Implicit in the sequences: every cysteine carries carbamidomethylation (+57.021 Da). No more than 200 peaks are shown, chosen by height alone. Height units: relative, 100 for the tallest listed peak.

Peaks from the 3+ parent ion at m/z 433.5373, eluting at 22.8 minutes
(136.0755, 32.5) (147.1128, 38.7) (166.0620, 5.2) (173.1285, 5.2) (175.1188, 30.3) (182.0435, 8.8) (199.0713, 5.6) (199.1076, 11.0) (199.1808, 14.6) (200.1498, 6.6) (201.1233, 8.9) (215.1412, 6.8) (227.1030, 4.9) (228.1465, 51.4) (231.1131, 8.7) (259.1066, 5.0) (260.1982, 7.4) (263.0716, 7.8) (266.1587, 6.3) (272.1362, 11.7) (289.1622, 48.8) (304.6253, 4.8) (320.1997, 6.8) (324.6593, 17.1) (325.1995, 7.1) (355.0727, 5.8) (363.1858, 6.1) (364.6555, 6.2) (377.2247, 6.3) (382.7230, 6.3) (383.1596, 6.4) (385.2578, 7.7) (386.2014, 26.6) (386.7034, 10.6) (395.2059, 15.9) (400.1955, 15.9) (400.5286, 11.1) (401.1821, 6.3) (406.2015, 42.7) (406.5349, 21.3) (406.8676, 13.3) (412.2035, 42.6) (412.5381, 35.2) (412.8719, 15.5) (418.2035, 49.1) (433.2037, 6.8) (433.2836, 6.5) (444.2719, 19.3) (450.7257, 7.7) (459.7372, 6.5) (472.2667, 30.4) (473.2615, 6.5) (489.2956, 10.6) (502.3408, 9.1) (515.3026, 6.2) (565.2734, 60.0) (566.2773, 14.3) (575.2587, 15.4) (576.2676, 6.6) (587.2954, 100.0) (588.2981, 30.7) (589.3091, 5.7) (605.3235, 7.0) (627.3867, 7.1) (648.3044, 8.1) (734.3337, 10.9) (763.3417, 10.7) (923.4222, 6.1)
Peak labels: 175.1188 -> y1 +R | 289.1622 -> y2 +N | 418.2035 -> y3 +E | 565.2734 -> y4 +F | 228.1465 -> b2 +RA | 325.1995 -> b3 +P | 472.2667 -> b4 +F | 587.2954 -> b5 +D | 734.3337 -> b6 +M(+15.99) | 272.1362 -> y2-NH3 | 400.1955 -> y3-H2O | 401.1821 -> y3-NH3 | 763.3417 -> y6-CH4SO | 200.1498 -> a2 | 444.2719 -> a4 | 412.2035 -> p-CH4SO+++ | 263.0716 -> DM(+15.99) internal | 412.5381 -> p-CH4SO+++ M+1 | 412.8719 -> p-CH4SO+++ M+2 | 566.2773 -> y4 M+1 | 588.2981 -> b5 M+1
Possible peptides: {"RAPFDM(+15.99)FENR": 0.99}
Mods: oxidation on M6; Formula: C56H83N17O17S; Theoretical neutral mass: 1297.5874 Da; Precursor mass error: +2.1 ppm; Intensity explained: 55%; Cleavages seen: 8 of 9; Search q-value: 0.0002; Measured neutral mass: 1297.590 Da; Order not shown by the fragments: R1-A2

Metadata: Conditions of this sample: organism: Plasmodium falciparum; strain: NF54; extract: streptavidin pull-down of biotinylated proteins; method: nanoLC-MS/MS Orbitrap Exploris 480 DDA positive mode. Protease used: trypsin. These are HCD spectra.